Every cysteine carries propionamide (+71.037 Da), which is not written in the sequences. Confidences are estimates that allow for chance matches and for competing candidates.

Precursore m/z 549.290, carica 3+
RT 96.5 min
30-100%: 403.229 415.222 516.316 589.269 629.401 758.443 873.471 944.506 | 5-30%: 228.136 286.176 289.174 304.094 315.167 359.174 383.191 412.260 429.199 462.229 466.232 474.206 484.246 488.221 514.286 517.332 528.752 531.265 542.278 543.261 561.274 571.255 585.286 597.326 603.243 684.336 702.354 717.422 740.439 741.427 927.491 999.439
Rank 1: TIAECLADELINAAK - 99%
Mods: only the fixed ones
Calculated mass: 1644.8393 Da
Explained intensity: 75%
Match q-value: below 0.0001
From protein: Small ribosomal subunit protein uS7 (RPS5, P46782)
Residues: 168-182
Taxon: Homo sapiens
Observed mass: 1644.848 Da
Ions assigned: 403.229 -> y4 | 516.316 -> y5 | 629.401 -> y6 | 758.443 -> y7 | 873.471 -> y8 | 944.506 -> y9 | 286.176 -> b3 | 415.222 -> b4 | 589.269 -> b5 | 702.354 -> b6 | 740.439 -> y7-H2O | 741.427 -> y7-NH3 | 927.491 -> y9-NH3 | 571.255 -> b5-H2O | 684.336 -> b6-H2O | 999.439 -> b9-H2O | 561.274 -> a5 | 228.136 -> int(IN) | 359.174 -> int(CLA) | 412.260 -> int(LINA) | 429.199 -> int(LADE) | 474.206 -> int(CLAD) | 488.221 -> int(IAEC)

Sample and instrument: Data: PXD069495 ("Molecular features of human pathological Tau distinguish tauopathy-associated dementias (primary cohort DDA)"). The sample was obtained from Homo sapiens. Sample details: material: cerebral cortex; clinical group: Alzheimer disease; extract: sarkosyl-insoluble fraction. Proteins were cut into peptides with trypsin. For these measurements the instrument was timsTOF Pro.